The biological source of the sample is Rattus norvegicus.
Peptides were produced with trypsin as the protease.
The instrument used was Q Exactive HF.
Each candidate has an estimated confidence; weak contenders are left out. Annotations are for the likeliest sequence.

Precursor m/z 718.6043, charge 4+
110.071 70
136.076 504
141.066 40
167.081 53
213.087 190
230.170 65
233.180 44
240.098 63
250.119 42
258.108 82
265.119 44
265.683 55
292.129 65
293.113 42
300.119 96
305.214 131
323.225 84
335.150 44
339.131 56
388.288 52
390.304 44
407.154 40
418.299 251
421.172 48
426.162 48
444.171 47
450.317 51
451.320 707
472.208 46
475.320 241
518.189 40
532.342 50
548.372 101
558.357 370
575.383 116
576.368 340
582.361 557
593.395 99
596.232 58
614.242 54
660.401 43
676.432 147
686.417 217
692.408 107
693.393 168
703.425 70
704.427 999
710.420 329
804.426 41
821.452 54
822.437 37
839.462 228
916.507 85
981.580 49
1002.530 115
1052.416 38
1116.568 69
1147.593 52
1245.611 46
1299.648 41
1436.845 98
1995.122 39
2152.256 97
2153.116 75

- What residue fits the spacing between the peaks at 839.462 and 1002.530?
  The gap comes to 163.068. The residue that fits is tyrosine (Y), residue mass 163.063.

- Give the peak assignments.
  704.427 = b4 | 451.320 = y1 | 582.361 = y2 | 136.076 = immonium Y | 558.357 = b3-H2O | 576.368 = b3 | 710.420 = y3 | 418.299 = b1 | 475.320 = b2 | 839.462 = y4 | 686.417 = b4-H2O | 213.087 = int. PD | 693.393 = y3-NH3 | 676.432 = a4 | 305.214 = cleaved tag | 1002.530 = y5 | 692.408 = y3-H2O | 548.372 = a3 | 300.119 = int. PDS | 916.507 = b6 | 258.108 = int. QE | 1116.568 = y6 | 292.129 = int. YQ | 240.098 = int. QE-H2O | 821.452 = y4-H2O | 1147.593 = b9 | 421.172 = int. YQE | 444.171 = int. PDSGS | 1245.611 = y7 | 265.119 = int. TY | 390.304 = a1 | 293.113 = int. YE | 407.154 = int. ENY | 822.437 = y4-NH3

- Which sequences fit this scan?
  (tmtpro)-LGTQPDSGSSTYQENYEQMK(tmtpro)
Probability correct: 99%

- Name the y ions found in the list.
  y1, y2, y3, y4, y5, y6 and y7.

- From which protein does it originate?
  Methylcrotonoyl-CoA carboxylase beta chain, mitochondrial (Mccc2, Q5XIT9), residues 31 to 50.

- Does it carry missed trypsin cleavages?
  Missed sites: 0.

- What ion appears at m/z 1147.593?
  Ion: b9. m/z: 1147.593. Corresponds to the first 9 residues (LGTQPDSGS), charge 1+.